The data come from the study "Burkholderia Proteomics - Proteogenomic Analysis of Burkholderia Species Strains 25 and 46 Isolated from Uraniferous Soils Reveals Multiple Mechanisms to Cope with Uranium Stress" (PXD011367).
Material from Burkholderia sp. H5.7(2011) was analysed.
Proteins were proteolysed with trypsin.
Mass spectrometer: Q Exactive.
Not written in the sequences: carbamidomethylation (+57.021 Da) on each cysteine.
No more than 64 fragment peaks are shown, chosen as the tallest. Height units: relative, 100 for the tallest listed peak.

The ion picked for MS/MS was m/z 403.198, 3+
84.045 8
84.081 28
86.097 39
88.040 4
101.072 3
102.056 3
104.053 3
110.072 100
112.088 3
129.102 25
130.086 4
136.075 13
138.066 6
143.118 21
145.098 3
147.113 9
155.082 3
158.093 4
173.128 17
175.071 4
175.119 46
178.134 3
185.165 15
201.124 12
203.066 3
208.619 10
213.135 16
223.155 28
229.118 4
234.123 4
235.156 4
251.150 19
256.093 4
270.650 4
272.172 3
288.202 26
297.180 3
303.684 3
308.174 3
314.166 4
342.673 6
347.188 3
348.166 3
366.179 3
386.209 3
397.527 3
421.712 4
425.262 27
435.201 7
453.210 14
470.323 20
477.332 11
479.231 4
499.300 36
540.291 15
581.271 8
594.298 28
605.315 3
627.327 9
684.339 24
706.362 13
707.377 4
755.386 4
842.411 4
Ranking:
- HLDSAGSDHIR, 99%
PTMs: none | Calculated monoisotopic mass: 1206.5741 Da | Bonds covered: 9 of 10 | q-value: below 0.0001 | Neutral mass: 1206.572 Da
Interpreted peaks: 86.097: imm L/I; 88.040: imm D; 110.072: imm H; 112.088: imm R-NH3; 158.093: y1-NH3; 175.071: int. DS-CO; 175.119: y1; 201.124: int. LD-CO; 203.066: int. DS; 213.135: y3 2+; 223.155: a2; 229.118: int. LD; 251.150: b2; 270.650: y4 2+; 288.202: y2; 314.166: y5 2+; 342.673: y6 2+; 348.166: b3-H2O; 366.179: b3; 397.527: precursor-NH3 3+; 421.712: y8 2+; 425.262: y3; 435.201: b4-H2O; 453.210: b4; 479.231: y9 2+; 540.291: y4; 581.271: b6; 627.327: y5; 684.339: y6; 755.386: y7; 842.411: y8